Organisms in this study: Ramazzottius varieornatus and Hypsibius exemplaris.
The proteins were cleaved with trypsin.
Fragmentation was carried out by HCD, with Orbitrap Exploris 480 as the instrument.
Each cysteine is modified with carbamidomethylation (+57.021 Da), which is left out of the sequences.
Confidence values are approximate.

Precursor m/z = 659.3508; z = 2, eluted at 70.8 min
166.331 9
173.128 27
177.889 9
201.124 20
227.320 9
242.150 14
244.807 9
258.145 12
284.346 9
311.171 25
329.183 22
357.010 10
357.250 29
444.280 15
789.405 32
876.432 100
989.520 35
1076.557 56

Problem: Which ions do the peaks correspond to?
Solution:
mz,ion
876.432,y8
1076.557,y10
989.520,y9
789.405,y7
357.250,y3
173.128,LS-CO internal
311.171,b4-H2O
329.183,b4
201.124,LS internal
444.280,y4
242.150,b3
258.145,GLS internal

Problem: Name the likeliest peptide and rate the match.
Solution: AGLSLSTEDSPIK
Confidence: high

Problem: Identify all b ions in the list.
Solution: b3 and b4.

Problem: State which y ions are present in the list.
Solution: y3, y4, y7, y8, y9 and y10.